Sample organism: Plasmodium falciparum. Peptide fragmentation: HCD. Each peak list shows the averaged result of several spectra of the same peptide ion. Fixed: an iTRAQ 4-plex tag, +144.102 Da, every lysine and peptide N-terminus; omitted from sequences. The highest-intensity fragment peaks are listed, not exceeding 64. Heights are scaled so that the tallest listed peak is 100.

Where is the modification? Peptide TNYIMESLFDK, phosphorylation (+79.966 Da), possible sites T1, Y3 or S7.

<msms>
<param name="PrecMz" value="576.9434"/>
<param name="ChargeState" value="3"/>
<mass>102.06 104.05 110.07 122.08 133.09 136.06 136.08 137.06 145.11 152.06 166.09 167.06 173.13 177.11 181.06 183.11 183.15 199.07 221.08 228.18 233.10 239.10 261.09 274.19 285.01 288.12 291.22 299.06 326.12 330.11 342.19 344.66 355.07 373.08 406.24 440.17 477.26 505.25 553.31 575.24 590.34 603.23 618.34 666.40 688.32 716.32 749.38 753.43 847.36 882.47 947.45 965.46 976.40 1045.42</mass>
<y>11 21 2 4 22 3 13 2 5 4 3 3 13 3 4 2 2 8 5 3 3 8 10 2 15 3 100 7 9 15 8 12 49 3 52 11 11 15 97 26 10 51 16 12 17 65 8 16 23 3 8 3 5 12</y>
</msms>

b1 at 326.12 and b2 at 440.17: consistent with T1, not with Y3. b3 at 603.23, b4 at 716.32 and b5 at 847.36: consistent with T1, not with S7. Assigned site T1: T(ph)NYIMESLFDK.

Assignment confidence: firm, 99%
Ions assigned: 102.06 imm(E), 104.05 imm(M), 136.08 imm(Y), 145.11 whole tag, 233.10 internal ME-CO, 261.09 internal ME, 274.19 y1-NH3, 291.22 y1, 326.12 b1, 342.19 b2-H3PO4, 406.24 y2, 440.17 b2, 505.25 b3-H3PO4, 553.31 y3, 575.24 a3, 603.23 b3, 618.34 b4-H3PO4, 666.40 y4, 688.32 a4, 716.32 b4, 749.38 b5-H3PO4, 753.43 y5, 847.36 b5, 882.47 y6, 965.46 b7-H3PO4, 976.40 b6, 1045.42 b7-H2O